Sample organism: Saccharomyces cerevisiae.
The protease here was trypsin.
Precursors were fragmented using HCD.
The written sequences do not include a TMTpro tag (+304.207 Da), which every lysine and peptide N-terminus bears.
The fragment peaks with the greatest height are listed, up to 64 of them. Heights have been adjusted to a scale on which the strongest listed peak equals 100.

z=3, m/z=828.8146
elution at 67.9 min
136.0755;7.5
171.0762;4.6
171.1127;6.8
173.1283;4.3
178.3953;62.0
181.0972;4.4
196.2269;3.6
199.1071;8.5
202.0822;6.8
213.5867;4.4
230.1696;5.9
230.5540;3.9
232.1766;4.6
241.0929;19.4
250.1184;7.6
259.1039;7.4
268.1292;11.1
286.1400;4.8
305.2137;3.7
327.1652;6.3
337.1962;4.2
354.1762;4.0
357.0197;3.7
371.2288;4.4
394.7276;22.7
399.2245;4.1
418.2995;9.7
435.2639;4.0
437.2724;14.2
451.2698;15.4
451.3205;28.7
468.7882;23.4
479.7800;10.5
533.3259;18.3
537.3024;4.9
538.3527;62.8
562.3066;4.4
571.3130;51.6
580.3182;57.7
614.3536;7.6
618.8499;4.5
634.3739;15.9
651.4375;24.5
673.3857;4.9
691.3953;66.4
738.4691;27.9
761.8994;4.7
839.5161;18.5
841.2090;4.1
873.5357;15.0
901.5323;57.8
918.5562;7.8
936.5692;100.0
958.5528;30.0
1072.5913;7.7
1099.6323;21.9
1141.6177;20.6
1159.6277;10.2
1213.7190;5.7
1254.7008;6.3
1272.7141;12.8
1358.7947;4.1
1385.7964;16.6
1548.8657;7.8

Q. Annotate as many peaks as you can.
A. y(1) +K 451.3205, y(2) +S 538.3527, y(3) +L 651.4375, y(4) +S 738.4691, y(5) +T 839.5161, y(6) +P 936.5692, y(6)++ 468.7882, y(7) +Y 1099.6323, b(1) +L 418.2995, b(2) +D 533.3259, b(3) +T 634.3739, b(4) +G 691.3953, b(6) +PI 901.5323, b(7) +G 958.5528, b(8) +N 1072.5913, b(9) +S 1159.6277, b(10) +L 1272.7141, b(11) +L 1385.7964, b(12) +Y 1548.8657, y(6)-H2O 918.5562, b(4)-H2O 673.3857, b(9)-H2O 1141.6177, b(10)-H2O 1254.7008, a(6) 873.5357, internal-IG 171.1127, internal-PT-H2O 181.0972, internal-PT 199.1071, internal-NS 202.0822, internal-GNS-H2O 241.0929, internal-GNS 259.1039, internal-PTS-H2O 268.1292, internal-PTS 286.1400, internal-PTSL 399.2245, immonium Y 136.0755, tag ion 305.2137

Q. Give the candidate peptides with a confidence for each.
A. LDTGPIGNSLLYPTSLSK, probability 99%

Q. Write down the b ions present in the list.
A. b1, b2, b3, b4, b6, b7, b8, b9, b10, b11 and b12.